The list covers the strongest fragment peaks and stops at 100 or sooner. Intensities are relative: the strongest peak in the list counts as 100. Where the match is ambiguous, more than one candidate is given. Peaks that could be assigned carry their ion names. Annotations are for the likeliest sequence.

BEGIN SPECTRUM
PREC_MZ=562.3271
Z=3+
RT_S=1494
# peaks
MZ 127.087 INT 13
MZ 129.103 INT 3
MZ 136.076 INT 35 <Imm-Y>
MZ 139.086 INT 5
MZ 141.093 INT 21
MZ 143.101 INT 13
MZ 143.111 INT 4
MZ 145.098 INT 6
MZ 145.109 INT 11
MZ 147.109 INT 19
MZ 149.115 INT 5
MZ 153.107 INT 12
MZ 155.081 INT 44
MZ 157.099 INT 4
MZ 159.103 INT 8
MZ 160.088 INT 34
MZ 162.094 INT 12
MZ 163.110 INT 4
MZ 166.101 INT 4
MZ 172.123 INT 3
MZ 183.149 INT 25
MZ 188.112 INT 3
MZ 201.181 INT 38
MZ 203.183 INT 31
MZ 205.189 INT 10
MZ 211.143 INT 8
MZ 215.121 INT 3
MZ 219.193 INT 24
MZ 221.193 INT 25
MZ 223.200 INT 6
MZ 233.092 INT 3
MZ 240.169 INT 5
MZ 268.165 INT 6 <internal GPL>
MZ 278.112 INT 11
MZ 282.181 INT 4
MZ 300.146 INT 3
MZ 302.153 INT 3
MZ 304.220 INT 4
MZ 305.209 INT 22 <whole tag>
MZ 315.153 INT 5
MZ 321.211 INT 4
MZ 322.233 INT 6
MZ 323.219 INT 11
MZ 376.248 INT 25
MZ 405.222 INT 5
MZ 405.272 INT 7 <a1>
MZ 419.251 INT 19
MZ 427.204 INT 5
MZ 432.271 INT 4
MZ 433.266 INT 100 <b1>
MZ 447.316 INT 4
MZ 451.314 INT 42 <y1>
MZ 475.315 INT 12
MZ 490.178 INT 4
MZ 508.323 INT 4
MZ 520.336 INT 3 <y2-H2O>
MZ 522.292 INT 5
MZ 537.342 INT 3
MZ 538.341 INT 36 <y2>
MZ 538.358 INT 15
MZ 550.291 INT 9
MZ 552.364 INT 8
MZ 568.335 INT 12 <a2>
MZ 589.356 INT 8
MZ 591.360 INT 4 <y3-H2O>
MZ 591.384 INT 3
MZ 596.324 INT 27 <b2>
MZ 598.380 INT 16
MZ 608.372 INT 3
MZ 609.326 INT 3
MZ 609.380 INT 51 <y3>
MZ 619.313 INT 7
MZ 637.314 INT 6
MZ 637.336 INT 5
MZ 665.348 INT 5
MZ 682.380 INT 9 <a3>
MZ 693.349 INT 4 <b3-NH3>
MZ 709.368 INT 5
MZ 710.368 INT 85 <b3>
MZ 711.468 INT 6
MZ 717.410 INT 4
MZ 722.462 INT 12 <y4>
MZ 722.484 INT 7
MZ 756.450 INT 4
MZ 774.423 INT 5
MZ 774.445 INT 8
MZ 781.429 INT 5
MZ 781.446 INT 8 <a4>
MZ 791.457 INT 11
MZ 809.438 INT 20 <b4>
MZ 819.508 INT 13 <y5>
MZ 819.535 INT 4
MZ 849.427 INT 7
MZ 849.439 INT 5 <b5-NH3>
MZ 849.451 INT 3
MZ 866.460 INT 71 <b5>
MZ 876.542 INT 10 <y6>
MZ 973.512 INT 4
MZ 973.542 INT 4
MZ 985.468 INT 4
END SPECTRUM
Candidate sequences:
  (itraq8)-QYNVGPLASK(itraq8)	very strong
Mods: an iTRAQ 8-plex tag on the N-terminus and an iTRAQ 8-plex tag on K10
Chemical formula: C62[13C]14H125N19[15N]2O21
Explained intensity: 45%
Cleavages seen: 9 of 9
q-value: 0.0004
Protein match: Fibronectin (Fn1, P11276)
Location: 1040-1049

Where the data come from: Species of origin: Mus musculus. Experimental condition: material: cultured fibroblast cells; time: 24 h treatment; medium: DMEM with 10% fetal bovine serum; mixed in run: normal NIH-3T3 and Ras-transformed NIH-3T3 cells treated with vehicle (DMSO), geldanamycin, PU-H71 or pochoxime A. The proteins were cleaved with trypsin. Instrument = TripleTOF 5600.